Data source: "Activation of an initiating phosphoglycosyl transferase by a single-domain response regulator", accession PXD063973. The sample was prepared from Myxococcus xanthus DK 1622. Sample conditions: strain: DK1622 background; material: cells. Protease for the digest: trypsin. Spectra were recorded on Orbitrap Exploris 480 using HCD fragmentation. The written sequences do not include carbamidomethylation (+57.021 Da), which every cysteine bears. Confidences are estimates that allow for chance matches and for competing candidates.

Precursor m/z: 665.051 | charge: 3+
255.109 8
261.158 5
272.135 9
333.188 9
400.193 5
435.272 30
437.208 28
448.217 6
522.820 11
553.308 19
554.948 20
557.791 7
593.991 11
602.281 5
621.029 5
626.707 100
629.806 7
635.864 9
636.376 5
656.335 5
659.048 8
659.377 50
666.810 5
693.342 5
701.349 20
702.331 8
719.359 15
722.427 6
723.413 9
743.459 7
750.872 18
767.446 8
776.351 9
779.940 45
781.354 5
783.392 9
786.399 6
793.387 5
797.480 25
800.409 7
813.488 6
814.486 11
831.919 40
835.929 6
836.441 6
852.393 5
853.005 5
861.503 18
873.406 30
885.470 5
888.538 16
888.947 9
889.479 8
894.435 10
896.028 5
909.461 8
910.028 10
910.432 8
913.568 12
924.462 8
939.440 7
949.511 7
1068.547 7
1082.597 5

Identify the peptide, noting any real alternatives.
- DRQPLIPERPIKDIFR, probability 99%

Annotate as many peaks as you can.
435.272: y3, 888.538: y7, 522.820: y8(2+), 635.864: y10(2+), 797.480: y13(2+), 861.503: y14(2+), 626.707: y15(3+), 272.135: b2, 400.193: b3, 723.413: b6, 949.511: b8, 553.308: b9(2+), 722.427: b12(2+), 779.940: b13(2+), 910.028: b15(2+), 853.005: y14-NH3(2+), 255.109: b2-NH3, 659.048: precursor-H2O(3+), 659.377: precursor-NH3(3+)